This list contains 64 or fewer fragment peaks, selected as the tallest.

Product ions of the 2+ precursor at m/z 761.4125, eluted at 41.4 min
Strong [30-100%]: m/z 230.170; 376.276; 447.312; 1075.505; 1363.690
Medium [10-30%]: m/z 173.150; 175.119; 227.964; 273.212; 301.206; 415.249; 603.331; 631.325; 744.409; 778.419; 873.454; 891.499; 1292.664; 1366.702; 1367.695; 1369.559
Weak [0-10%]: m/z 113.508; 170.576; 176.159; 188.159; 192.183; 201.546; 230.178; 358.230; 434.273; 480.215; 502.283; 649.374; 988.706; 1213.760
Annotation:
cleaved tag	230.170
a1	273.212
b1	301.206
y1	376.276
b2	415.249
y2	447.312
b3	502.283
a4	603.331
b4	631.325
y4	649.374
b5	744.409
y5	778.419
b6	873.454
y6	891.499
b8	1075.505
Peptide: [+229.1629]-ANSELESDAK[+229.1629] (almost certain)
Mods: a TMT 6/10/11-plex tag on the N-terminus and a TMT 6/10/11-plex tag on K10
Formula: C58[13C]8H110N14[15N]2O24
Theoretical neutral mass: 1520.8088 Da
Matched intensity: 60%
Bond coverage: 8 of 9
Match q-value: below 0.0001
Neutral mass: 1520.810 Da
Order not fixed by the main ion series: S7-D8

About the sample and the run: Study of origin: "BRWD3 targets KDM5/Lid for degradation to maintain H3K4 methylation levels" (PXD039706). The biological source of the sample is Drosophila melanogaster. Experimental condition: material: embryos; time: 18-24 h after egg laying; extract: anti-HA immunoprecipitation; mixed conditions: BRWD3-HA IP and Oregon-R control IP, 3 replicates each. Proteins were subjected to digestion with trypsin. Spectra were acquired by HCD fragmentation; the instrument was Orbitrap Fusion.